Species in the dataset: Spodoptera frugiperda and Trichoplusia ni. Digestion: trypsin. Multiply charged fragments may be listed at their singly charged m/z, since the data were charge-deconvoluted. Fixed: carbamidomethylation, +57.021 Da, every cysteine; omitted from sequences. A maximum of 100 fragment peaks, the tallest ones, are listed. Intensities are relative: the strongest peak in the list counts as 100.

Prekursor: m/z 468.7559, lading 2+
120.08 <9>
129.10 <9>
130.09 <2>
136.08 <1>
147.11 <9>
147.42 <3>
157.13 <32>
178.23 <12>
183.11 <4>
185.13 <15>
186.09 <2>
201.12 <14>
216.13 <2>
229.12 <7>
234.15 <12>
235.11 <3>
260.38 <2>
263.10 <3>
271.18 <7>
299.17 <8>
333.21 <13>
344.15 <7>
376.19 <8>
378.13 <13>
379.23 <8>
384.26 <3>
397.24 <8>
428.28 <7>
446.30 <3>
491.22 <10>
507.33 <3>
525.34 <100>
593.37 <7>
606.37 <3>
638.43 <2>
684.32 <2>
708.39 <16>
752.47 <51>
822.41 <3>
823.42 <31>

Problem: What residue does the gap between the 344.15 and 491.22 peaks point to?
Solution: The interval measures 147.07 and matches phenylalanine (F), residue mass 147.07.

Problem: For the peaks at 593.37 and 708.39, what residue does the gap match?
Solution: A difference of 115.02 is observed; it matches aspartate (D), residue mass 115.03.

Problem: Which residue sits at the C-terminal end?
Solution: That is lysine (K).

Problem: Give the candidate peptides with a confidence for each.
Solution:
1) LN(deam)DFIVSK - secure, 99%

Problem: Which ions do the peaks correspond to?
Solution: Imm-F (120.08) | y_1-H2O (129.10) | y_1-NH3 (130.09) | y_1 (147.11) | a_2 (201.12) | y_2-H2O (216.13) | b_2 (229.12) | y_2 (234.15) | y_3 (333.21) | b_3 (344.15) | internal-DFI (376.19) | internal-N(deam)DF (378.13) | y_4-H2O (428.28) | y_4 (446.30) | b_4 (491.22) | y_5 (593.37) | y_6 (708.39) | y_7 (823.42)

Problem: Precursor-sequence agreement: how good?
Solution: theoretical_mz=468.7555; error=+0.9 ppm.

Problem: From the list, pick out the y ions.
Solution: y1, y2, y3, y4, y5, y6 and y7.

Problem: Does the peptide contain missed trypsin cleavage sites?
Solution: Count: 0.